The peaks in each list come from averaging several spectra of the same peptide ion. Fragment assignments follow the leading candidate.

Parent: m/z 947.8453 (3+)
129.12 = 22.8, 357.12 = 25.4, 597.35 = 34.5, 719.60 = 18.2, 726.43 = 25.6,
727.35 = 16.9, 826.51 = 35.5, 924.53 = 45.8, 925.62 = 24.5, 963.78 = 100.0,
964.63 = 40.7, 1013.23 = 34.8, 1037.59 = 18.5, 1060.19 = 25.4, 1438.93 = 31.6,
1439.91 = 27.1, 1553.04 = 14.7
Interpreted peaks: 597.35 is y5, 726.43 is y6 +E, 924.53 is y8 +VV, 1037.59 is y9 +I, 1438.93 is y13, 719.60 is y13++, 826.51 is y15++ +VL, 963.78 is y18++ +AGM[Oxidation], 1013.23 is y19++ +V, 129.12 is y1-H2O, 925.62 is y8 isotope, 1439.91 is y13 isotope
Best candidate: C[Carbamidomethyl]ALQN[Deamidated]AASVAGM[Oxidation]VLTTQAIVVEKPKPK [45%] / C[Carbamidomethyl]ALQ[Deamidated]NAASVAGM[Oxidation]VLTTQAIVVEKPKPK [25%] / C[Carbamidomethyl]ALQNAASVAGM[Oxidation]VLTTQ[Deamidated]AIVVEKPKPK [20%]
The site of the modification is ambiguous.

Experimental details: The biological source of the sample is Zea mays. Peptides were fragmented with HCD. Fragments were measured at unit resolution, so match them within 0.5 m/z.